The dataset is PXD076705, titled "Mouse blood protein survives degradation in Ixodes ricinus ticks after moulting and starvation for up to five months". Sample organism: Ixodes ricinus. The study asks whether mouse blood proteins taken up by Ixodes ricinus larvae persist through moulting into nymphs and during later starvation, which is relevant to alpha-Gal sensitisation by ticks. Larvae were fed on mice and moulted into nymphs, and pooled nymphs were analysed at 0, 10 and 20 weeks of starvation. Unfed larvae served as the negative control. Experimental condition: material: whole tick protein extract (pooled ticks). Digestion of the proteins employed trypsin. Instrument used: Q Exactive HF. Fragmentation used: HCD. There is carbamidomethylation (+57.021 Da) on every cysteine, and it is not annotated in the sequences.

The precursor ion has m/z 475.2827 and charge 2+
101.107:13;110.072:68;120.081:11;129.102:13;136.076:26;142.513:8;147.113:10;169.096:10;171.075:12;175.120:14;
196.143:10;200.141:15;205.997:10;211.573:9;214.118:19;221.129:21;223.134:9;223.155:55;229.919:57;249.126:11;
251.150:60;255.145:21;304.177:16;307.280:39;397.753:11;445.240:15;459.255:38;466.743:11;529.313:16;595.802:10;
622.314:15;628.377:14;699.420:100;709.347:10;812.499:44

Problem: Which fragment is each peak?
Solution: immonium H (110.072); y1 (175.120); a2 (223.155); b2 (251.150); y2-NH3 (255.145); b3-H2O (304.177); y8-H2O++ (397.753); y5 (529.313); y6 (628.377); y7 (699.420); y8 (812.499)

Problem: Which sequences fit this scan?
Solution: HLAVSGIPR
Probability: 0.99

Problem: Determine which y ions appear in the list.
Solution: y1, y5, y6, y7 and y8.

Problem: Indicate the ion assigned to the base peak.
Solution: Peak at m/z 699.420, assigned y7: the last 7 residues (AVSGIPR), charge 1+.

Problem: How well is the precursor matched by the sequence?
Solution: A theoretical m/z of 475.2825 puts the error at +0.4 ppm.

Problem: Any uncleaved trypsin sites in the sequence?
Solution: None were missed.